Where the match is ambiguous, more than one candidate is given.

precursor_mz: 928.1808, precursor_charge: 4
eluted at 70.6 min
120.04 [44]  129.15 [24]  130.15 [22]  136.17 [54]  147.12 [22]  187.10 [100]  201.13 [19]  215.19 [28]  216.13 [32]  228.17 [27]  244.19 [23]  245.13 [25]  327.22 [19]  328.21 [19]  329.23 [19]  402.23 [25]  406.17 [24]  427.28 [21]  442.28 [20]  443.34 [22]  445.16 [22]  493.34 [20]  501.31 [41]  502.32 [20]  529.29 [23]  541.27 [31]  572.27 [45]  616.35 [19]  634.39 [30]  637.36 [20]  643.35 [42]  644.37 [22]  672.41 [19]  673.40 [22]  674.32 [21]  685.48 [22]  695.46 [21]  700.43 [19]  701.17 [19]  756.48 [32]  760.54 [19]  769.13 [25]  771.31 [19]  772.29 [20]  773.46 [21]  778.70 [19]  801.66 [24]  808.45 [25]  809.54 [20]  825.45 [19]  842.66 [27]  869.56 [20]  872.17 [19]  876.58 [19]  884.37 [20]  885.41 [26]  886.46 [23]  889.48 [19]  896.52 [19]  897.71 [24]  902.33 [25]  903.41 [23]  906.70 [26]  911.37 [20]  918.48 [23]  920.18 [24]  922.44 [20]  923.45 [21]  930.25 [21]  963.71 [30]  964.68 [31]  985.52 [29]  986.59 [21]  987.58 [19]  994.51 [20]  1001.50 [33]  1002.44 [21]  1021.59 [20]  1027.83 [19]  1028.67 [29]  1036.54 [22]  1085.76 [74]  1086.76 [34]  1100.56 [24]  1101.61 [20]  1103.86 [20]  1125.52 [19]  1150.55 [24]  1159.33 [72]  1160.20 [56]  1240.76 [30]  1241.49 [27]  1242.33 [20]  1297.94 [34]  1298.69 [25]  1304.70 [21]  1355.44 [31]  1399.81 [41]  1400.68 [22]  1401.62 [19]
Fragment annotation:
ion	m/z
y1 +K	147.12
y4 +TSA	406.17
y7 +SSD	695.46
y8 +I	808.45
y9 +D	923.45
y10 +I	1036.54
y13 +PEH	1399.81
y17++	963.71
y19++ +DE	1085.76
y20++ +F	1159.33
y21++ +Y	1240.76
y22++ +N	1297.94
b2 +TL	215.19
b3 +N	329.23
y1-H2O	129.15
y2-NH3	201.13
b5-H2O	541.27
b9-H2O	985.52
a2	187.10
immonium F	120.04
immonium Y	136.17
b9-H2O isotope	986.59
y13 isotope	1400.68
Sequence: TLNTEDETVLNYFDELEFHPEHIDISSDTSAK (confidence 99%)
Modified residues: none
Chemical formula: C162H241N39O61
Precursor error: -0.4 ppm
Matched intensity: 31%
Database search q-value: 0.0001
Source protein: Adenylate kinase 7 (A0A913WVY6)
Residues: 546-577
Species: Exaiptasia diaphana
Measured neutral mass: 3708.694 Da
Residues whose order the peaks leave open: T1-L2, T4-L10, D14-E15, L16-H19, P20-H22, S26-D28, T29-A31

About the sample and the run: The sample was prepared from Exaiptasia diaphana. Sample details: material: host tissue fraction (symbionts removed). The protease used was trypsin. The spectra come from Orbitrap Fusion Lumos, and fragmentation was by HCD. MS2 resolution: low (0.5 m/z tolerance).